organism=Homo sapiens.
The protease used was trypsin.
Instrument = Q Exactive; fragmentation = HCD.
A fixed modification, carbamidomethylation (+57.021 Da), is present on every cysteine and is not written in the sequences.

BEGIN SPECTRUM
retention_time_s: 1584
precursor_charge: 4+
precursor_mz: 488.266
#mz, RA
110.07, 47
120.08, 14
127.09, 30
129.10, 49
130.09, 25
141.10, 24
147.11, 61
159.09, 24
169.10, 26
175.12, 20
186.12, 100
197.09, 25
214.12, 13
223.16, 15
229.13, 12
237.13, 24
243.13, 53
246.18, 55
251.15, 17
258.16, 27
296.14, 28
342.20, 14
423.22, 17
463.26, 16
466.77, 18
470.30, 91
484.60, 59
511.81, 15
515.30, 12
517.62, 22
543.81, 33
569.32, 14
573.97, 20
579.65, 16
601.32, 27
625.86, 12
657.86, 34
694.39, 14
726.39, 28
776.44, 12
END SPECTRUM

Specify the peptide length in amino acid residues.
17 residues in total.

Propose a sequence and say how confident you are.
NVWVHLDGPGVTRPM[Oxidation]KK (99%)

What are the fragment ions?
110.07  Imm-H
129.10  y1-H2O
130.09  y1-NH3
147.11  y1
159.09  Imm-W
186.12  a2
197.09  b2-NH3
214.12  b2
223.16  int(HL-CO)
237.13  int(VH)
251.15  int(HL)
423.22  int(WVH)
466.77  y8^2
484.60  y13^3
511.81  y10-CH4SO^2
515.30  y9^2
517.62  y14^3
543.81  y10^2
569.32  y11-CH4SO^2
579.65  y15^3
601.32  y11^2
625.86  y12-CH4SO^2
657.86  y12^2
694.39  y13-CH4SO^2
726.39  y13^2
776.44  y6

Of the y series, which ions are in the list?
y1, y6, y8, y9, y10, y11, y12, y13, y14 and y15.

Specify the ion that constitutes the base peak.
At m/z 186.12 the ion is a2, which denotes the first 2 residues (NV), charge 1+, minus CO.

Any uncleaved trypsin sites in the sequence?
1 left uncut: after K16.